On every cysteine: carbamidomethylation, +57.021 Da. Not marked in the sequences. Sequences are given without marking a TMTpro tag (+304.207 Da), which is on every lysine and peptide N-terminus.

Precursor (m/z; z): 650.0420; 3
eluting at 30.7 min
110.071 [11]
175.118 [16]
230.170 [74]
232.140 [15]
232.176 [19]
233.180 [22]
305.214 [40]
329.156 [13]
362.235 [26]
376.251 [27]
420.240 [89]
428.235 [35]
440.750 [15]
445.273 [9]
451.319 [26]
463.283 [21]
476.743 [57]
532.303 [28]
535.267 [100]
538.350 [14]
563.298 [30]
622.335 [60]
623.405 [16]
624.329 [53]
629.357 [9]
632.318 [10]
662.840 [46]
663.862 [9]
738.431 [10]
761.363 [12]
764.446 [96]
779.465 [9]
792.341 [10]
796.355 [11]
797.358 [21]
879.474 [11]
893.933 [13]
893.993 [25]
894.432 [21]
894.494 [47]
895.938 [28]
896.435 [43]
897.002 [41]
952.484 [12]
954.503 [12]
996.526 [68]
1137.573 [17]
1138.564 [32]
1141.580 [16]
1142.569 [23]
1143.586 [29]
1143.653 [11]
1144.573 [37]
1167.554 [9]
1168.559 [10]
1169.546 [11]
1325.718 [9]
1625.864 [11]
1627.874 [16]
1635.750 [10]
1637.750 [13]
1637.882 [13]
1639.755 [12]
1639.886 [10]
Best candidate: KQESEDTAK
Estimated probability: 90%
Chemical formula: C65[13C]21H145N15[15N]6O28
Monoisotopic mass: 1947.1095 Da
Precursor error: -2.7 ppm
Explained intensity: 7%
Cleavages seen: 4 of 8
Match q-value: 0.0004
Protein match: Tyrosine-protein phosphatase non-receptor type 6 (PTPN6, P29350)
Protein positions: 233-241
Precursor neutral mass: 1947.104 Da
Identified fragments:
110.071 [11] "unknown"
175.118 [16] "unknown"
230.170 [74] "unknown"
232.140 [15] "unknown"
232.176 [19] "unknown"
233.180 [22] "unknown"
305.214 [40] "whole tag"
329.156 [13] "unknown"
362.235 [26] "unknown"
376.251 [27] "unknown"
420.240 [89] "unknown"
428.235 [35] "unknown"
440.750 [15] "unknown"
445.273 [9] "unknown"
451.319 [26] "y1"
463.283 [21] "unknown"
476.743 [57] "unknown"
532.303 [28] "unknown"
535.267 [100] "unknown"
538.350 [14] "unknown"
563.298 [30] "unknown"
622.335 [60] "unknown"
623.405 [16] "y3"
624.329 [53] "unknown"
629.357 [9] "unknown"
632.318 [10] "unknown"
662.840 [46] "unknown"
663.862 [9] "unknown"
738.431 [10] "y4"
761.363 [12] "unknown"
764.446 [96] "unknown"
779.465 [9] "unknown"
792.341 [10] "unknown"
796.355 [11] "unknown"
797.358 [21] "unknown"
879.474 [11] "unknown"
893.933 [13] "unknown"
893.993 [25] "unknown"
894.432 [21] "unknown"
894.494 [47] "unknown"
895.938 [28] "unknown"
896.435 [43] "unknown"
897.002 [41] "unknown"
952.484 [12] "unknown"
954.503 [12] "y6"
996.526 [68] "unknown"
1137.573 [17] "unknown"
1138.564 [32] "unknown"
1141.580 [16] "unknown"
1142.569 [23] "unknown"
1143.586 [29] "unknown"
1143.653 [11] "unknown"
1144.573 [37] "unknown"
1167.554 [9] "unknown"
1168.559 [10] "unknown"
1169.546 [11] "unknown"
1325.718 [9] "b6"
1625.864 [11] "unknown"
1627.874 [16] "unknown"
1635.750 [10] "unknown"
1637.750 [13] "unknown"
1637.882 [13] "unknown"
1639.755 [12] "unknown"
1639.886 [10] "unknown"

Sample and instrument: Source species: Homo sapiens. Peptides were generated by digestion with trypsin. Recorded with HCD fragmentation (instrument: Orbitrap Exploris 480).